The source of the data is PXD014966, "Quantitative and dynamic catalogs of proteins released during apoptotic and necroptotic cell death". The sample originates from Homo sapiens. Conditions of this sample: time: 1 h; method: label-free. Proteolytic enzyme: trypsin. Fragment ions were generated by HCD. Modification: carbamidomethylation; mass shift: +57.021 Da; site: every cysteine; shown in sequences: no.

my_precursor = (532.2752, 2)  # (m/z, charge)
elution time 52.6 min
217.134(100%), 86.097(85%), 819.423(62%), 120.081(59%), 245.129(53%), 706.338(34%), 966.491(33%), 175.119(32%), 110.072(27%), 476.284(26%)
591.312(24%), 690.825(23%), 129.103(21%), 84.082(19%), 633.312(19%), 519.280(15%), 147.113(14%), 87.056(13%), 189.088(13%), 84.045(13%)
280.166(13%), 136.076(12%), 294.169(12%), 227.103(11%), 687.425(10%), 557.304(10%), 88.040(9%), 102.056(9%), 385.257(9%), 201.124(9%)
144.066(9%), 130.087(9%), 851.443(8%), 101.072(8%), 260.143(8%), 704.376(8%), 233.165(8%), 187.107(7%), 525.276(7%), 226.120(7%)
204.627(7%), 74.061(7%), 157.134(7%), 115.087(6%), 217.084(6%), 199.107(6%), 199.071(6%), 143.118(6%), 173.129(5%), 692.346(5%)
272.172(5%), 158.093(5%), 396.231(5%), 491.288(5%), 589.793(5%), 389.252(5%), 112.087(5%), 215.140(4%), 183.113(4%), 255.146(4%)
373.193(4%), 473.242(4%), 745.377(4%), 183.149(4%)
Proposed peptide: PFLDDSTLR
Estimated confidence: 0.99
Alternative assignments: none
Share of listed intensity explained: 56% | Bonds covered: 7 of 8 | Protein: U4/U6 small nuclear ribonucleoprotein Prp3 (PRPF3, O43395) | Location: 53-61 | Organism: Homo sapiens
What each peak is: 175.119 (y_1), 389.252 (y_3), 476.284 (y_4), 591.312 (y_5), 706.338 (y_6), 819.423 (y_7), 966.491 (y_8), 245.129 (b_2), 473.242 (b_4), 158.093 (y_1-NH3), 217.134 (a_2), 189.088 (internal-ST), 215.140 (internal-TL), 74.061 (Imm-T), 86.097 (Imm-L/I), 88.040 (Imm-D), 112.087 (Imm-R-NH3), 120.081 (Imm-F)